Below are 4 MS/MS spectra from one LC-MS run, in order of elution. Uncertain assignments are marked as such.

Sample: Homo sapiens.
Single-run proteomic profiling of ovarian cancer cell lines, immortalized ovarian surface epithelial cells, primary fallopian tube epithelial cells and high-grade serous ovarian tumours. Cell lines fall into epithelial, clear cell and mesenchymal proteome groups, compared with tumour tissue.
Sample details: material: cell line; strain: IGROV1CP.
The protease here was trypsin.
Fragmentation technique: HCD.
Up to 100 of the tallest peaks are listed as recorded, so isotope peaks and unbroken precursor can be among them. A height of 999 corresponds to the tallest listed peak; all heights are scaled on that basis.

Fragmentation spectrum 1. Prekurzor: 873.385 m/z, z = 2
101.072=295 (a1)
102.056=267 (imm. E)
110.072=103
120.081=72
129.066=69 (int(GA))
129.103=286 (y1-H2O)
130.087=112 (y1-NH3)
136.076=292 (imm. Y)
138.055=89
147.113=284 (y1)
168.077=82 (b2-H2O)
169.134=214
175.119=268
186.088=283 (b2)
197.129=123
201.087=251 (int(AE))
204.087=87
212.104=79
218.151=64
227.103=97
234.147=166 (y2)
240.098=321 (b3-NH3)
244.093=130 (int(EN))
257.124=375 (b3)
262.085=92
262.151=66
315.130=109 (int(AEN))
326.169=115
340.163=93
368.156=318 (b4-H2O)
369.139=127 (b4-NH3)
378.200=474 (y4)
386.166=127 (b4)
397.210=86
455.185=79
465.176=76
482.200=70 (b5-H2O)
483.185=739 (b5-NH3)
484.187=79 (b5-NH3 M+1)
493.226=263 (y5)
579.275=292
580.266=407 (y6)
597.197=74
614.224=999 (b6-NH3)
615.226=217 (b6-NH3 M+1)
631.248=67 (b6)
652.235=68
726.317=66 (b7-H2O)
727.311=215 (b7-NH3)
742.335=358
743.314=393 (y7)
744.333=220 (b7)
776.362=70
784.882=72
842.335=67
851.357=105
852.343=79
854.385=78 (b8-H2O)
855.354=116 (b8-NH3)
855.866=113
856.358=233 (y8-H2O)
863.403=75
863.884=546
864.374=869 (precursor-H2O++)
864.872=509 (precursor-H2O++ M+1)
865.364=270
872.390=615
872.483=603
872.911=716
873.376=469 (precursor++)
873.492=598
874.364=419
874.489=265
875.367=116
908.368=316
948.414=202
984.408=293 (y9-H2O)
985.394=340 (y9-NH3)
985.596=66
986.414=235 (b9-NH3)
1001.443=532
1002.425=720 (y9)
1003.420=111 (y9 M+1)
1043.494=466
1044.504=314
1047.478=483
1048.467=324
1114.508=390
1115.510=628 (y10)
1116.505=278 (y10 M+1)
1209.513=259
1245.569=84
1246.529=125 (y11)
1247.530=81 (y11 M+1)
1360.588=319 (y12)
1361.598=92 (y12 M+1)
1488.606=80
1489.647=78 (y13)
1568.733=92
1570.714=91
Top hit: QGAENMIQMYSN[+0.9840]GSSK, 99%
Chemical formula: C70H112N20O28S2 | Matched intensity: 55% | Protein match: Serine/threonine-protein kinase N2 (PKN2, Q16513) | Protein's organism: Homo sapiens

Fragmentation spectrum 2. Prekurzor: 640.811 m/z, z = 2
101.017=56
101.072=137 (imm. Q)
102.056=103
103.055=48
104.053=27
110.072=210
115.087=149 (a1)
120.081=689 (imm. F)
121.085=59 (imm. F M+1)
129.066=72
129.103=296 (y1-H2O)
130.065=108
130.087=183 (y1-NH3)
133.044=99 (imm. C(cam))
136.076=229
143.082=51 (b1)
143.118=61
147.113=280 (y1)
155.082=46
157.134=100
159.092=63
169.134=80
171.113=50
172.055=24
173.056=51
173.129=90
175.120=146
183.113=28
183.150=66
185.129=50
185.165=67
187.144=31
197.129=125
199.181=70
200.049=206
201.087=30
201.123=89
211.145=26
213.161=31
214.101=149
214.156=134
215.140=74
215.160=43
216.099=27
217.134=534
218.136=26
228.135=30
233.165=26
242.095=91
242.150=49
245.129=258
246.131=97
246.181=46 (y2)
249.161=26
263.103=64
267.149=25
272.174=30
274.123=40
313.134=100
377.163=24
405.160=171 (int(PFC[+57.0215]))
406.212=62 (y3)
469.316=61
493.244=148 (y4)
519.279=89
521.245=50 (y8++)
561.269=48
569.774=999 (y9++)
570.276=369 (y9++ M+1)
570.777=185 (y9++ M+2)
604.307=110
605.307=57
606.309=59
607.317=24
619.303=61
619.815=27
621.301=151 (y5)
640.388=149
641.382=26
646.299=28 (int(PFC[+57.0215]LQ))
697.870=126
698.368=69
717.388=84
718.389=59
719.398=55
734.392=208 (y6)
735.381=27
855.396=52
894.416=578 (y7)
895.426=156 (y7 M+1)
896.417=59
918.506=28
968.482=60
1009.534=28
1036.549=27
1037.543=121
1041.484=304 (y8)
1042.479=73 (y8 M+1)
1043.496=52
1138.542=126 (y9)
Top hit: [+43.0058]-VPFC[+57.0215]LQSC[+57.0215]VK, 99%
Chemical formula: C55H89N15O16S2 | Matched intensity: 49% | Protein match: Glutaminase kidney isoform, mitochondrial (GLS, O94925) | Protein's organism: Homo sapiens

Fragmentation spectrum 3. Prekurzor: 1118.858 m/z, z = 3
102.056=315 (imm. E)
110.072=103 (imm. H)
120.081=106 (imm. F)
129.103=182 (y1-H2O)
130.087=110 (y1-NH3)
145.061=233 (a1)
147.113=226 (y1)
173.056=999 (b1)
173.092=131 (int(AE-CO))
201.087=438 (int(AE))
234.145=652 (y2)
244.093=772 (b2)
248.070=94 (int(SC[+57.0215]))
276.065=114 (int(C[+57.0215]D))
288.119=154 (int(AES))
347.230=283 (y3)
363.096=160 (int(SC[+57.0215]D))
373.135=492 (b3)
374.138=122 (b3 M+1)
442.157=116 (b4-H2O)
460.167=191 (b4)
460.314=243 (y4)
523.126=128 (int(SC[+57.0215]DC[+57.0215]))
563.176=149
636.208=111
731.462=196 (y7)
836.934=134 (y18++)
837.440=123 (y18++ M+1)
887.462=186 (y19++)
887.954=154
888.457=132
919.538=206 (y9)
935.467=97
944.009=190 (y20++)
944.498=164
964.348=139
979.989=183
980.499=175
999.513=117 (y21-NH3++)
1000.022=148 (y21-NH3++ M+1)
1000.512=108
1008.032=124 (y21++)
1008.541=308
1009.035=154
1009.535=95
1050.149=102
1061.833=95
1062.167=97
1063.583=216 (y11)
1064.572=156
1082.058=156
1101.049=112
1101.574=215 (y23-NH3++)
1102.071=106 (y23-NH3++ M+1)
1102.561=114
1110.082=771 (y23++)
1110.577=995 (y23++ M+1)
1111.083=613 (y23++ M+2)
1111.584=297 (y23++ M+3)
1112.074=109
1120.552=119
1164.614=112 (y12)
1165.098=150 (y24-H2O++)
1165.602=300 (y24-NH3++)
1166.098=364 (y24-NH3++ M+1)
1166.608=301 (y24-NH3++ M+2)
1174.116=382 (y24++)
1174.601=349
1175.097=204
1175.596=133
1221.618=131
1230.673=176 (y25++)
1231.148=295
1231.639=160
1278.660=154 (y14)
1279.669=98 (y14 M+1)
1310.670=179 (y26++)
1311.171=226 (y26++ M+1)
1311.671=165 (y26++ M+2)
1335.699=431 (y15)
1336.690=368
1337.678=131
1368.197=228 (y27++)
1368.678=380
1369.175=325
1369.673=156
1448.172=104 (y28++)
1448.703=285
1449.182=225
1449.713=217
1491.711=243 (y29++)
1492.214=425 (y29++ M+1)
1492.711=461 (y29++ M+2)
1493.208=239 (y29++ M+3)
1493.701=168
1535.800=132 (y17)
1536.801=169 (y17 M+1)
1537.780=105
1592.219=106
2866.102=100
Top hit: [+43.0058]-EAESC[+57.0215]DC[+57.0215]LQGFQLTHSLGGGTGSGMGTLLLSK, 50% or [+43.0058]-EAESC[+57.0215]DC[+57.0215]LQGFQLTHSLGGGTGSGMGTLLISK, 50%

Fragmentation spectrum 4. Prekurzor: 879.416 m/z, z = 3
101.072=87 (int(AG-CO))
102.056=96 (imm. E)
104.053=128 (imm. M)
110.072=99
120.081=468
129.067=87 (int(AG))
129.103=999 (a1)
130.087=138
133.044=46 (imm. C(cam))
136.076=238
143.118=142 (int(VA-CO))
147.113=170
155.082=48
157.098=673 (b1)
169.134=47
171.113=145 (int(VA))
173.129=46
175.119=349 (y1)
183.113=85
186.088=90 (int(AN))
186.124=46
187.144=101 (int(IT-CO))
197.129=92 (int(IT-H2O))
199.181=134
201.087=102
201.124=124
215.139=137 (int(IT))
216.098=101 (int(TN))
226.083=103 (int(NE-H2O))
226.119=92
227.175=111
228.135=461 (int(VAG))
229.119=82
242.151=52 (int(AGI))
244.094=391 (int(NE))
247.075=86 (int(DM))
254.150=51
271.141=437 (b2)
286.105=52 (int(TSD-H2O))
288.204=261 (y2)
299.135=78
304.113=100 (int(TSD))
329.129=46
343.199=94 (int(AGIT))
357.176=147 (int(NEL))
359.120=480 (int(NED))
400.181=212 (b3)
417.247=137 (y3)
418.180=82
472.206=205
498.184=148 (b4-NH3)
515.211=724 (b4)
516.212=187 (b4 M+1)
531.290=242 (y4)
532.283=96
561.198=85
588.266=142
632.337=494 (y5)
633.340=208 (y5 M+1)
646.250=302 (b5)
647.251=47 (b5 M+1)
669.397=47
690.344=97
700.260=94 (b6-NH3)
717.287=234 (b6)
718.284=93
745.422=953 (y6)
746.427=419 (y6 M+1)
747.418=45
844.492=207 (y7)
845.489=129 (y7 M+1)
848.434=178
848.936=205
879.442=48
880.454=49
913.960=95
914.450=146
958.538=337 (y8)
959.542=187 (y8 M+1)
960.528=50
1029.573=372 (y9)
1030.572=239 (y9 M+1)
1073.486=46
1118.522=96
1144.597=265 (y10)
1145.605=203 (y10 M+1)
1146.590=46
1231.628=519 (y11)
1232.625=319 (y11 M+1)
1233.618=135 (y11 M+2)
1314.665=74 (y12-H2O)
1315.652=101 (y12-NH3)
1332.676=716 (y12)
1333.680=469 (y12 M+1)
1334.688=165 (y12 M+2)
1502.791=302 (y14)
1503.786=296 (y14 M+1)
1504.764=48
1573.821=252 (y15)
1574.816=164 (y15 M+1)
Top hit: [+43.0058]-LNEDMAC[+57.0215]SVAGITSDANVLTNELR, 99%
Chemical formula: C106H178N32O42S2 | Matched intensity: 79% | Protein match: Proteasome subunit alpha type-4 (PSMA4, P25789) | Protein's organism: Homo sapiens